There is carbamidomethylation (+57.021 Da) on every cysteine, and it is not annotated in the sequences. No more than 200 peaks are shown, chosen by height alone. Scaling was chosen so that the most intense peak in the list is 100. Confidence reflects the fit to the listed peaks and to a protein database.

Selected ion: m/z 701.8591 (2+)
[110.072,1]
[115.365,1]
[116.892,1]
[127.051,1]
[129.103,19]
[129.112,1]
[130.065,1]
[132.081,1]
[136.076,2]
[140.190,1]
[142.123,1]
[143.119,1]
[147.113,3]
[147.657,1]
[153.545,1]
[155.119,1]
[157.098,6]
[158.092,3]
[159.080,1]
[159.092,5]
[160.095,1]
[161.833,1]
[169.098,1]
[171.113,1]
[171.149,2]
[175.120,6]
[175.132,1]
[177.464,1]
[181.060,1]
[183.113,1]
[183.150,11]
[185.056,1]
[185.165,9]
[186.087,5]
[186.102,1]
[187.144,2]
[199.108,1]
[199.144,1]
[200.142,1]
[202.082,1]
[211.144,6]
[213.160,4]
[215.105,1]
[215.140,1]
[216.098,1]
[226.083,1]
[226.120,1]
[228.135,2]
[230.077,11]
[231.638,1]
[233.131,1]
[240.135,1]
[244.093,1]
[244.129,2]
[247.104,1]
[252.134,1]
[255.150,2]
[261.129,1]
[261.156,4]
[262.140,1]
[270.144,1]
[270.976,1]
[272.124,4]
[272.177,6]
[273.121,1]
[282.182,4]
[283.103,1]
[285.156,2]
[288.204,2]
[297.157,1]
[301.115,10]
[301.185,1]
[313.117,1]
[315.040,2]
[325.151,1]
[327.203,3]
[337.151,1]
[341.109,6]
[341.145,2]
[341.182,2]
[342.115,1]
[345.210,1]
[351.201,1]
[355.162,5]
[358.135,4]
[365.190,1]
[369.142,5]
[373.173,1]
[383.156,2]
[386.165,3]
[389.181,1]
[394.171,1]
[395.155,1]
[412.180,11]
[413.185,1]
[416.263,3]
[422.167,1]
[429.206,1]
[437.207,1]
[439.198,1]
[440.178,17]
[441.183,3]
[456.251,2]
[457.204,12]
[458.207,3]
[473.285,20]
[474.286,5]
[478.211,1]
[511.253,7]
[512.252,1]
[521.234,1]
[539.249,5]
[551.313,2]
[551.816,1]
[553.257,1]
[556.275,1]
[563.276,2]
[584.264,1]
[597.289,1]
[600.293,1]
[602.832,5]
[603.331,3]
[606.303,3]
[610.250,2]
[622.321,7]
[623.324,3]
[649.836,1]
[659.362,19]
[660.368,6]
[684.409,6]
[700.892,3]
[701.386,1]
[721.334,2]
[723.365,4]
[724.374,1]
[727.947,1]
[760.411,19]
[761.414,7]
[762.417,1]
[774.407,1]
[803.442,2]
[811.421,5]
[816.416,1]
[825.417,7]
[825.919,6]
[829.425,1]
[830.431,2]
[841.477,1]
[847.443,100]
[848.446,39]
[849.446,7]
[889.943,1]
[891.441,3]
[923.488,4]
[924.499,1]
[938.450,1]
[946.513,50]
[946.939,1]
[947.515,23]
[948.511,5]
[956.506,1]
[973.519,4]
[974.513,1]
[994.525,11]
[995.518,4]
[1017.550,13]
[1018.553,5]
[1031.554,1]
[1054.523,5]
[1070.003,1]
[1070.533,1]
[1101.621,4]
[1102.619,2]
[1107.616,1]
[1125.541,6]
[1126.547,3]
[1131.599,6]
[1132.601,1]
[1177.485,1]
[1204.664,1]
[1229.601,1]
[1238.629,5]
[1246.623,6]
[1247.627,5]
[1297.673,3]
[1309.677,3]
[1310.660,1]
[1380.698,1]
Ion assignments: y1 +R at 175.120, y2 +L at 288.204, y4 +GA at 416.263, y5 +G at 473.285, y6 +W at 659.362, y7 +T at 760.411, y8 +S at 847.443, y9 +V at 946.513, y10 +A at 1017.550, y11 +N at 1131.599, y12 +D at 1246.623, b2 +GV at 157.098, b3 +D at 272.124, b4 +N at 386.165, b5 +A at 457.204, b6 +V at 556.275, y1-NH3 at 158.092, y8-H2O at 829.425, y12-NH3 at 1229.601, b4-NH3 at 369.142, b5-H2O at 439.198, b5-NH3 at 440.178, b6-NH3 at 539.249, a2 at 129.103, a3 at 244.129, int AV-CO at 143.119, int AV at 171.113, int NA at 186.087, int DN-CO at 202.082, int VD at 215.105, int DN at 230.077, int NAV at 285.156, int DNA at 301.115, Imm-R at 129.112, Imm-W at 159.092, Imm-W isotope at 160.095, b5-NH3 isotope at 441.183, b5 isotope at 458.207, y5 isotope at 474.286, y6 isotope at 660.368, y7 isotope at 761.414, y7 2nd isotope at 762.417, y8 isotope at 848.446, y8 2nd isotope at 849.446, y9 isotope at 947.515, y9 2nd isotope at 948.511, y10 isotope at 1018.553, y11 isotope at 1132.601, y12 isotope at 1247.627
ID: GVDNAVSTWGGALR (prob. 99%)
Modifications: none; Formula: C60H95N19O20; Monoisotopic mass: 1401.7001 Da; Precursor mass error: +2.5 ppm; Share of listed intensity explained: 61%; Protein: Mevalonate kinase (MVK, Q03426); Organism: Homo sapiens; Neutral mass: 1401.704 Da

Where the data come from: The sample under study is from Homo sapiens. Frag. method: HCD.